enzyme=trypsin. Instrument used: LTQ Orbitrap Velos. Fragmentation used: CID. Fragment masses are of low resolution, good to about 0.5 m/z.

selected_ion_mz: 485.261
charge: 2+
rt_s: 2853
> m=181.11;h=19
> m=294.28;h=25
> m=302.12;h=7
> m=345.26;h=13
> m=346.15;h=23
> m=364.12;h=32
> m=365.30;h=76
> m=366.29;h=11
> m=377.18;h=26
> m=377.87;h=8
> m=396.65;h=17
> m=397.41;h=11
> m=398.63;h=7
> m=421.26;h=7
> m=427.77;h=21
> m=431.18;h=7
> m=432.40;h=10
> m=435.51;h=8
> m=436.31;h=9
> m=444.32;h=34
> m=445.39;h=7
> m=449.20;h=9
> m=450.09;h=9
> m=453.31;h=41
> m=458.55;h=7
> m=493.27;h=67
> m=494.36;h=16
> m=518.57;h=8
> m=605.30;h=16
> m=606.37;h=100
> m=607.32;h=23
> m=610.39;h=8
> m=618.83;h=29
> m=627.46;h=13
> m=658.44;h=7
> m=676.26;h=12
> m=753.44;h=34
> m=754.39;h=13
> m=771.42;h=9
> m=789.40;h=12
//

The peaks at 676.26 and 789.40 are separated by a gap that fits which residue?
A residue mass of 113.08, that of leucine or isoleucine (L/I), matches the observed gap of 113.14.

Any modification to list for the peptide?
Yes. Mods: oxidation on M3 and a heavy SILAC label on R8.

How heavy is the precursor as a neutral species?
By the relation M = (m/z − 1.00728) × 2, M is 968.507 Da.

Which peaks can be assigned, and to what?
ion	m/z
y1+ +R[+6.0201]	181.11
y2+ +L	294.28
y3+ +A	365.30
y4+ +Q	493.27
y5+ +L	606.37
y6+ +M[+15.9949]	753.44
y6++	377.18
y7++ +T	427.77
b3+ +DTM[+15.9949]	364.12
b5+ +LQ	605.30
b6+ +A	676.26
b7+ +L	789.40
b3-H2O+	346.15
b6-H2O+	658.44
b7-H2O+	771.42
a4+	449.20
y3+ isotope	366.29
y4+ isotope	494.36
y5+ isotope	607.32
y6+ isotope	754.39

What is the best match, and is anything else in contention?
DTM[+15.9949]LQALR[+6.0201] - 99%

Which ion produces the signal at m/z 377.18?
The peak at m/z 377.18 belongs to y6++, i.e. the last 6 residues (MLQALR), charge 2+.